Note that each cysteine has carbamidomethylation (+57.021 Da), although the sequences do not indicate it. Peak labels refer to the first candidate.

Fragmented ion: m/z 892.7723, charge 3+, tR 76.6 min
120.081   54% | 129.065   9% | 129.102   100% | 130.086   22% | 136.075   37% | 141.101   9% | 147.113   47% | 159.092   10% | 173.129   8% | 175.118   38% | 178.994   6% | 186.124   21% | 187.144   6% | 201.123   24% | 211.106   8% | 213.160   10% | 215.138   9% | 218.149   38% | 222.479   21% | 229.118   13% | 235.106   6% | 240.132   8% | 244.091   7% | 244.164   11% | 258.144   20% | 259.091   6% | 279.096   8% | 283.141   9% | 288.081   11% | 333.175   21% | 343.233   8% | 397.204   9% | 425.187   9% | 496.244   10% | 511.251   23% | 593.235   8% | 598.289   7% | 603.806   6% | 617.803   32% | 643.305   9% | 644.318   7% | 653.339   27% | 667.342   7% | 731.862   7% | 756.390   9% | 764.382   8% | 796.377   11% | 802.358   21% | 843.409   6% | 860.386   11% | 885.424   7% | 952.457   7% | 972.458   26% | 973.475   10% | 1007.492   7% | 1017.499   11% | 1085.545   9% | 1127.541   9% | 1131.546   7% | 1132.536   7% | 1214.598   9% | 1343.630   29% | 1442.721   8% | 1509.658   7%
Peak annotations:
  120.081 immonium F
  129.102 y1-H2O
  130.086 y1-NH3
  136.075 immonium Y
  147.113 y1
  186.124 internal GK
  201.123 y2-NH3
  211.106 b2
  218.149 y2
  229.118 internal VE
  240.132 a3
  258.144 internal EK
  259.091 internal EE
  279.096 internal YD
  283.141 internal N[-17.0265]GK
  333.175 y3
  496.244 y4
  511.251 b5
  598.289 b6
  617.803 b11²⁺
  643.305 y5
  667.342 b12²⁺
  731.862 b13²⁺
  756.390 y6
  796.377 b14²⁺
  885.424 y7
  952.457 b17-NH3²⁺
  972.458 y8
  1017.499 b18²⁺
  1085.545 y9
  1132.536 y19-NH3²⁺
  1214.598 y10
  1343.630 y11
  1442.721 y12
Putative peptide: IN[-17.0265]GKDSIEKEHVEEISELFYDAK
Confidence: 70%
Precursor neutral mass: 2675.295 Da

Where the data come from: The biological material was derived from Mus musculus. Sample conditions: material: male germ cells; time: round spermatids; fraction: fraction 1. Proteins were digested with trypsin. These are HCD spectra acquired on Q Exactive HF.